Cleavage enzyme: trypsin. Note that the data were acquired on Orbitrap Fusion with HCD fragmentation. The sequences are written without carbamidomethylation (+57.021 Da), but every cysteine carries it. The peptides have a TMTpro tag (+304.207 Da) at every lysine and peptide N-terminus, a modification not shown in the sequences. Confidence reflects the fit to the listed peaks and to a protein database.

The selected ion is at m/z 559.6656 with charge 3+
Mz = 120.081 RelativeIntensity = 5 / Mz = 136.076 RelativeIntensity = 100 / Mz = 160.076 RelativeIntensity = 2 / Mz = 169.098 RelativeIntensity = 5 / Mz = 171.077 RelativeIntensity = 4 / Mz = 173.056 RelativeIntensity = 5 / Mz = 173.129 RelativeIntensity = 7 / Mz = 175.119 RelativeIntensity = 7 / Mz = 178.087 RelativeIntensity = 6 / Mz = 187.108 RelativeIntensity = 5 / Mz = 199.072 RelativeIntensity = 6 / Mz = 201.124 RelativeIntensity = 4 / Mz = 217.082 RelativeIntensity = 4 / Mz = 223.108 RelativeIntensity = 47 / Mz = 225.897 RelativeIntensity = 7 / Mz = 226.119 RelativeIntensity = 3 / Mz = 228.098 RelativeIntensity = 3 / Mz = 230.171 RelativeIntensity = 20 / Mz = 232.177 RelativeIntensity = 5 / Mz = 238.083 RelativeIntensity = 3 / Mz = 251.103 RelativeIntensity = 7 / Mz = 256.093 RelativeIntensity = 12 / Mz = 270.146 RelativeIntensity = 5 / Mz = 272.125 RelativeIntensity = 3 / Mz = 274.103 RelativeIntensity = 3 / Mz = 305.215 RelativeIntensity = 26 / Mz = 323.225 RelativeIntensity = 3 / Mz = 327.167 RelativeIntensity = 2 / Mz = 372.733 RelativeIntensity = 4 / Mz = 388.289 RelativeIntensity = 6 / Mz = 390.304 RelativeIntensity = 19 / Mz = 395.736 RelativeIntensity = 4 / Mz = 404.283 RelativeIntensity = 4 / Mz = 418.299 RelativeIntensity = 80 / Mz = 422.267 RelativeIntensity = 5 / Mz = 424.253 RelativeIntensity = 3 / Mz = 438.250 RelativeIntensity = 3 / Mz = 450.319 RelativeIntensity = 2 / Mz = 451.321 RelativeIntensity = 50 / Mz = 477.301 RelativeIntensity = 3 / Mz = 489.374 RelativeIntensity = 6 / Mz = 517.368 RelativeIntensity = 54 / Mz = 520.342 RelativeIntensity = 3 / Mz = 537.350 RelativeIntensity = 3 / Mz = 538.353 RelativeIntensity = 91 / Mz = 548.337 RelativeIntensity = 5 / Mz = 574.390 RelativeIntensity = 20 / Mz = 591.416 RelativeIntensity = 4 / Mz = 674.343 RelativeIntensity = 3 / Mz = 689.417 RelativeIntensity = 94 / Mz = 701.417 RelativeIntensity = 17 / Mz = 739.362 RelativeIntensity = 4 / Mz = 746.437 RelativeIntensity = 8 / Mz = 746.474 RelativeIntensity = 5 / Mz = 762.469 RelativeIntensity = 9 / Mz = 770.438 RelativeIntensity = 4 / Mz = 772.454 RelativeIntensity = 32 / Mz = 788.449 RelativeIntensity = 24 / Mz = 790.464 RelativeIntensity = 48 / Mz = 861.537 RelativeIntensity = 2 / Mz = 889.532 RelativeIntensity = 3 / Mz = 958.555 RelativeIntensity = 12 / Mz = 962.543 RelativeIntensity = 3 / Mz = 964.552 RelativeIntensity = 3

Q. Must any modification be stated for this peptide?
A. No, none.

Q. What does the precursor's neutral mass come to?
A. A neutral mass of 1675.975 Da follows from (m/z − 1.00728) × 3.

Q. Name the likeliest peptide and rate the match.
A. LVGDTVSYSK, 99%

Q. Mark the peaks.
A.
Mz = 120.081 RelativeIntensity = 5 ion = ? / Mz = 136.076 RelativeIntensity = 100 ion = immonium Y / Mz = 160.076 RelativeIntensity = 2 ion = ? / Mz = 169.098 RelativeIntensity = 5 ion = int(VS-H2O) / Mz = 171.077 RelativeIntensity = 4 ion = ? / Mz = 173.056 RelativeIntensity = 5 ion = int(GD) / Mz = 173.129 RelativeIntensity = 7 ion = int(TV-CO) / Mz = 175.119 RelativeIntensity = 7 ion = ? / Mz = 178.087 RelativeIntensity = 6 ion = ? / Mz = 187.108 RelativeIntensity = 5 ion = int(VS) / Mz = 199.072 RelativeIntensity = 6 ion = int(DT-H2O) / Mz = 201.124 RelativeIntensity = 4 ion = int(TV) / Mz = 217.082 RelativeIntensity = 4 ion = int(DT) / Mz = 223.108 RelativeIntensity = 47 ion = int(SY-CO) / Mz = 225.897 RelativeIntensity = 7 ion = ? / Mz = 226.119 RelativeIntensity = 3 ion = ? / Mz = 228.098 RelativeIntensity = 3 ion = ? / Mz = 230.171 RelativeIntensity = 20 ion = ? / Mz = 232.177 RelativeIntensity = 5 ion = ? / Mz = 238.083 RelativeIntensity = 3 ion = ? / Mz = 251.103 RelativeIntensity = 7 ion = int(SY) / Mz = 256.093 RelativeIntensity = 12 ion = int(GDT-H2O) / Mz = 270.146 RelativeIntensity = 5 ion = ? / Mz = 272.125 RelativeIntensity = 3 ion = int(VGD) / Mz = 274.103 RelativeIntensity = 3 ion = int(GDT) / Mz = 305.215 RelativeIntensity = 26 ion = whole tag / Mz = 323.225 RelativeIntensity = 3 ion = ? / Mz = 327.167 RelativeIntensity = 2 ion = ? / Mz = 372.733 RelativeIntensity = 4 ion = ? / Mz = 388.289 RelativeIntensity = 6 ion = ? / Mz = 390.304 RelativeIntensity = 19 ion = a1 / Mz = 395.736 RelativeIntensity = 4 ion = ? / Mz = 404.283 RelativeIntensity = 4 ion = ? / Mz = 418.299 RelativeIntensity = 80 ion = b1 / Mz = 422.267 RelativeIntensity = 5 ion = ? / Mz = 424.253 RelativeIntensity = 3 ion = ? / Mz = 438.250 RelativeIntensity = 3 ion = ? / Mz = 450.319 RelativeIntensity = 2 ion = ? / Mz = 451.321 RelativeIntensity = 50 ion = y1 / Mz = 477.301 RelativeIntensity = 3 ion = ? / Mz = 489.374 RelativeIntensity = 6 ion = a2 / Mz = 517.368 RelativeIntensity = 54 ion = b2 / Mz = 520.342 RelativeIntensity = 3 ion = y2-H2O / Mz = 537.350 RelativeIntensity = 3 ion = ? / Mz = 538.353 RelativeIntensity = 91 ion = y2 / Mz = 548.337 RelativeIntensity = 5 ion = ? / Mz = 574.390 RelativeIntensity = 20 ion = b3 / Mz = 591.416 RelativeIntensity = 4 ion = ? / Mz = 674.343 RelativeIntensity = 3 ion = ? / Mz = 689.417 RelativeIntensity = 94 ion = b4 / Mz = 701.417 RelativeIntensity = 17 ion = y3 / Mz = 739.362 RelativeIntensity = 4 ion = ? / Mz = 746.437 RelativeIntensity = 8 ion = ? / Mz = 746.474 RelativeIntensity = 5 ion = ? / Mz = 762.469 RelativeIntensity = 9 ion = a5 / Mz = 770.438 RelativeIntensity = 4 ion = y4-H2O / Mz = 772.454 RelativeIntensity = 32 ion = b5-H2O / Mz = 788.449 RelativeIntensity = 24 ion = y4 / Mz = 790.464 RelativeIntensity = 48 ion = b5 / Mz = 861.537 RelativeIntensity = 2 ion = a6 / Mz = 889.532 RelativeIntensity = 3 ion = b6 / Mz = 958.555 RelativeIntensity = 12 ion = b7-H2O / Mz = 962.543 RelativeIntensity = 3 ion = ? / Mz = 964.552 RelativeIntensity = 3 ion = ?

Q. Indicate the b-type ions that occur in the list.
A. b1, b2, b3, b4, b5 and b6.

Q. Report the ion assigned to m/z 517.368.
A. m/z 517.368 represents b2, namely the first 2 residues (LV), charge 1+.

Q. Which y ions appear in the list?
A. y1, y2, y3 and y4.